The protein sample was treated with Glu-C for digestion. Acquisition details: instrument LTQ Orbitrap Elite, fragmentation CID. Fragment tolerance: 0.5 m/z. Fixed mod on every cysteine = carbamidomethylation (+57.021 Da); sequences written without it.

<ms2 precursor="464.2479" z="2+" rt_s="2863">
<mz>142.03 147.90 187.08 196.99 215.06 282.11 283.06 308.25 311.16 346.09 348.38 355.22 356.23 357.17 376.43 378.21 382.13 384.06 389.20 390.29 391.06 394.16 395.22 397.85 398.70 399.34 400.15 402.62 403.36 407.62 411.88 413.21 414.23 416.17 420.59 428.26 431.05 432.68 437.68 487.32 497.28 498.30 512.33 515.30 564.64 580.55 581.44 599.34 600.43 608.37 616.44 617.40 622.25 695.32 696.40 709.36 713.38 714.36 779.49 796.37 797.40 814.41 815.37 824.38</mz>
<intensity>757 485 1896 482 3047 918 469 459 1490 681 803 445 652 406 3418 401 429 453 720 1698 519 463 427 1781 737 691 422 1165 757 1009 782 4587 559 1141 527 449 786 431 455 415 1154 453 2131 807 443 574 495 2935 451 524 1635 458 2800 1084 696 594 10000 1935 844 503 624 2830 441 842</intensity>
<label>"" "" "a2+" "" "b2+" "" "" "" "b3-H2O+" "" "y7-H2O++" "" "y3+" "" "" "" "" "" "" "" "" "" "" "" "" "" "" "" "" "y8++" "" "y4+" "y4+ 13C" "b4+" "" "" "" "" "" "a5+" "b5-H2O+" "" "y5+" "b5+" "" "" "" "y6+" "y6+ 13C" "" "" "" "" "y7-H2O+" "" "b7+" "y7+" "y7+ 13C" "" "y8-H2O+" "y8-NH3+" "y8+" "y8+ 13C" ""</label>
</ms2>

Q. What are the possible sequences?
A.
#1 ITNSVGHLS [99%]

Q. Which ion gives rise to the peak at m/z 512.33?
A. m/z 512.33 represents y5+, namely the last 5 residues (VGHLS), charge 1+.